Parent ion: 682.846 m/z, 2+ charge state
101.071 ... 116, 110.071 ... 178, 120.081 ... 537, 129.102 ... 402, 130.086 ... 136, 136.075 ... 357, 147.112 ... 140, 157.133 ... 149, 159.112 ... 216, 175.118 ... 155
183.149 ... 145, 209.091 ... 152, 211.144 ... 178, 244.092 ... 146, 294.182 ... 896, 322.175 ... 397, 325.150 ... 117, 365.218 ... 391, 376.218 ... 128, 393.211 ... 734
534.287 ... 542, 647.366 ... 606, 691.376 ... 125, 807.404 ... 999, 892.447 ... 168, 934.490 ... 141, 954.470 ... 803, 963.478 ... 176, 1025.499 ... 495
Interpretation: EPLAFC[Carbamidomethyl]LGTSAAK
Confidence: confident, 99%
Mods: carbamidomethylation on C6 | Molecular formula: C60H97N15O19S | Theoretical neutral mass: 1363.6806 Da | Bond coverage: 7 of 12 | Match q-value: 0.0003 | Protein match: Long-chain fatty acid transport protein 1 (Slc27a1, Q60714) | Location: 165-177 | Organism: Mus musculus | Observed mass: 1363.677 Da | Residues the ladder does not order: E1-L3, G8-T9, S10-A12
What each peak is:
120.08	F immonium
129.10	y1-H2O
130.09	y1-NH3
147.11	y1
183.15	PL-CO internal
209.09	b2-H2O
211.14	PL internal
322.18	b3-H2O
376.22	y4
393.21	b4-H2O
534.29	y6
647.37	y7
807.40	y8
954.47	y9
1025.50	y10

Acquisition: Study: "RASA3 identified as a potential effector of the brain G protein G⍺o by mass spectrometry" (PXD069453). Sample from Mus musculus. The sample: material: whole brain lysate immunoprecipitate; treatment: control IgG IP; extract: gel plug in-gel tryptic digest. Cleavage enzyme: trypsin. The instrument in this experiment was Q Exactive Plus.